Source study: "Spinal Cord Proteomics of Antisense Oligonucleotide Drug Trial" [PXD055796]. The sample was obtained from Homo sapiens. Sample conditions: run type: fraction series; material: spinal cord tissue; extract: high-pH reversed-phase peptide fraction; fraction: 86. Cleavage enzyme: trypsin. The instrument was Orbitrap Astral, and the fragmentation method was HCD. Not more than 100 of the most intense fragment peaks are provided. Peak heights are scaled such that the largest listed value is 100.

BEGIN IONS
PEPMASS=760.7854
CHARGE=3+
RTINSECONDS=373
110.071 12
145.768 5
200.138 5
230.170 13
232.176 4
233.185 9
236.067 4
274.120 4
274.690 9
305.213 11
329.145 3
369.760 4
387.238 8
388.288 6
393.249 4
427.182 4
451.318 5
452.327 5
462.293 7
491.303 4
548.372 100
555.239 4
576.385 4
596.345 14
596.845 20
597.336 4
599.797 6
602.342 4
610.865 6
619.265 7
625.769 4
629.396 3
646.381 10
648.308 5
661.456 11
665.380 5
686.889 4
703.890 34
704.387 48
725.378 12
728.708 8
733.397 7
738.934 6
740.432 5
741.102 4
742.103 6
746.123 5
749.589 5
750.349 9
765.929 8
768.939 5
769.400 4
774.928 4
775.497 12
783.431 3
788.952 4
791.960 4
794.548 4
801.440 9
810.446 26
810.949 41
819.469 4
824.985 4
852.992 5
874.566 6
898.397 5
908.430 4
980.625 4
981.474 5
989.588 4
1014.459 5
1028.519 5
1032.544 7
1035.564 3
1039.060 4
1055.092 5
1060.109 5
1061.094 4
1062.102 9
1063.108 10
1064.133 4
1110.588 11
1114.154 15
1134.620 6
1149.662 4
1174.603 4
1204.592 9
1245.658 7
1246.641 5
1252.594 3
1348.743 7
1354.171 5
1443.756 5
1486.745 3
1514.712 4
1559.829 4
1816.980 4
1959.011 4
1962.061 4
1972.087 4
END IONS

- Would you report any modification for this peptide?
  Yes, it carries a TMTpro tag on the N-terminus, a TMTpro tag on K1 and a TMTpro tag on K13.

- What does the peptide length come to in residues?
  Length: 13 residues.

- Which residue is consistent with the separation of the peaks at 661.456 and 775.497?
  Measured gap 114.041 versus residue mass 114.043: a match to asparagine (N).

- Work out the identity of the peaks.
  y1+	451.318
y2+	548.372
y2++	274.690
y3+	661.456
y4+	775.497
y5+	874.566
y6+	989.588
y8++	602.342
b3++	462.293
b6++	596.845
b7++	646.381
b8++	703.890
b10++	810.446
b10-H2O++	801.440
internal DVN	329.145
internal PDVD	427.182
intact tag	305.213
b8++ iso1	704.387
b10++ iso1	810.949

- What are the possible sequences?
  1) (+304.21)-K(+304.21)GEGPDVDVNLPK(+304.21) (confident, 99%)

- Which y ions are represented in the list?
  y1, y2, y3, y4, y5, y6 and y8.

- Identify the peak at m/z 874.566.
  The identity of the m/z 874.566 peak is y5+: the last 5 residues (VNLPK), charge 1+.

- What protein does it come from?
  Neuroblast differentiation-associated protein AHNAK (AHNAK, Q09666), residues 2780 to 2792.